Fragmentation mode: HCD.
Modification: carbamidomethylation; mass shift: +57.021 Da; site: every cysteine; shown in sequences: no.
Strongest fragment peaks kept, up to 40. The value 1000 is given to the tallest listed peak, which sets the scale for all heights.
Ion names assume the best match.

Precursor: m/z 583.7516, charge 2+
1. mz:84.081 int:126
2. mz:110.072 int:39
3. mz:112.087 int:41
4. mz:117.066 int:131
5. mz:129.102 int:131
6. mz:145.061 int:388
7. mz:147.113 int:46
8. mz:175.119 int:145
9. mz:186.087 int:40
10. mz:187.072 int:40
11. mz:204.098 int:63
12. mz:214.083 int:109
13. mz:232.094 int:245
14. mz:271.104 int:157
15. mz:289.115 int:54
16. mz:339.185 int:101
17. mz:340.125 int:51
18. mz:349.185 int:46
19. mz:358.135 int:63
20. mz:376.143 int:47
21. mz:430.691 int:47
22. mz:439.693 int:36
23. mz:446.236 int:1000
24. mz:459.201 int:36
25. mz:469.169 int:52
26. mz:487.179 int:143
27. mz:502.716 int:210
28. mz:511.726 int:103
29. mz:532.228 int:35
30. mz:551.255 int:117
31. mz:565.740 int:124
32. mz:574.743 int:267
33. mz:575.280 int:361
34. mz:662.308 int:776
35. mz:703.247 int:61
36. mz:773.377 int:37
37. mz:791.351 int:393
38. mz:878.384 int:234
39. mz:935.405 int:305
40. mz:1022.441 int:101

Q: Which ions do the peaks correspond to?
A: 175.12 is y1+ +R | 349.19 is y3+ +SS | 446.24 is y4+ +P | 575.28 is y5+ +E | 662.31 is y6+ +S | 791.35 is y7+ +E | 878.38 is y8+ +S | 439.69 is y8++ | 935.41 is y9+ +G | 1022.44 is y10+ +S | 511.73 is y10++ | 145.06 is b2+ +SG | 232.09 is b3+ +S | 289.12 is b4+ +G | 376.14 is b5+ +S | 430.69 is y8-H2O++ | 459.20 is y9-H2O++ | 502.72 is y10-H2O++ | 214.08 is b3-H2O+ | 271.10 is b4-H2O+ | 358.14 is b5-H2O+ | 487.18 is b6-H2O+ | 703.25 is b8-H2O+ | 117.07 is a2+ | 204.10 is a3+ | 574.74 is prec-H2O++ | 112.09 is imm(R-NH3)

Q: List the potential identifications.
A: SGSGSESEPSSR
How sure: 99%
Not ruled out: none close

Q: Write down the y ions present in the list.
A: y1, y3, y4, y5, y6, y7, y8, y9 and y10.

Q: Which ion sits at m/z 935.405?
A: Peak m/z 935.405 -> y9+: the last 9 residues (GSESEPSSR), charge 1+.

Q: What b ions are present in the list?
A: b2, b3, b4 and b5.